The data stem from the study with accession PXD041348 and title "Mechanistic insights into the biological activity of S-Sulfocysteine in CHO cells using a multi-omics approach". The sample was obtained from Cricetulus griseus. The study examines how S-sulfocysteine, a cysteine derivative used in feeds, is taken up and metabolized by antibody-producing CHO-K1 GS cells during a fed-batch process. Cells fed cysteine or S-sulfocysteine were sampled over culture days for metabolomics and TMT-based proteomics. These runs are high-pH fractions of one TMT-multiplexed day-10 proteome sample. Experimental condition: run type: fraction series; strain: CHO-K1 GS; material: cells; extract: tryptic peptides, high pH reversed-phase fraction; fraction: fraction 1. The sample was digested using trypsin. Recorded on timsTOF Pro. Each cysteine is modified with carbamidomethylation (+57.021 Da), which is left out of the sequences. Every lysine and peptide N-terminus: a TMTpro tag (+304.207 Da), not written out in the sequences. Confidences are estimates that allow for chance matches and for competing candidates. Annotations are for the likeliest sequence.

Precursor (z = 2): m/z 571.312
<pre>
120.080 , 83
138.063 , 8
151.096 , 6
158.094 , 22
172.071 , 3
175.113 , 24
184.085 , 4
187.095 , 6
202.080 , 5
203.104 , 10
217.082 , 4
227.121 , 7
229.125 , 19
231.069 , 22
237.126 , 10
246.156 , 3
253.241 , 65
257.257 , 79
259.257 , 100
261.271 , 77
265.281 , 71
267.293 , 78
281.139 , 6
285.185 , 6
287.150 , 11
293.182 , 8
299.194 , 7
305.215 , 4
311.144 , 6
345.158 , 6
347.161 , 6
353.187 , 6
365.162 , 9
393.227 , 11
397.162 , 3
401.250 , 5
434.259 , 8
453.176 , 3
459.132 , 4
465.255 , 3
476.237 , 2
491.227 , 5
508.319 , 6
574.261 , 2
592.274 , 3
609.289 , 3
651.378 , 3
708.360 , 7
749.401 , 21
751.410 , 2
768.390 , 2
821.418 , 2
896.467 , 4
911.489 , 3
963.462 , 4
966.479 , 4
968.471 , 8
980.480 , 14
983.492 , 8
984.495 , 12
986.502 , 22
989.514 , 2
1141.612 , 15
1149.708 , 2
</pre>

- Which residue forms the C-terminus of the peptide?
  The residue is arginine (R).

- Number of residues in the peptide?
  It has 7 residues.

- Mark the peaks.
  246.156 [y2] | 393.227 [y3] | 609.289 [y5] | 708.360 [y6] | 434.259 [b1] | 749.401 [b4] | 896.467 [b5] | 158.094 [y1-NH3] | 229.125 [y2-NH3] | 491.227 [y4-NH3] | 592.274 [y5-NH3] | 1141.612 [precursor] | 120.080 [F immonium] | 305.215 [tag ion]

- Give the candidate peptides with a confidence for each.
  1. EVTDFAR: 90%

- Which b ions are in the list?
  b1, b4 and b5.

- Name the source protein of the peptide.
  Large ribosomal subunit protein mL43 (Mrpl43, A0A3L7HY73), residues 50 to 56.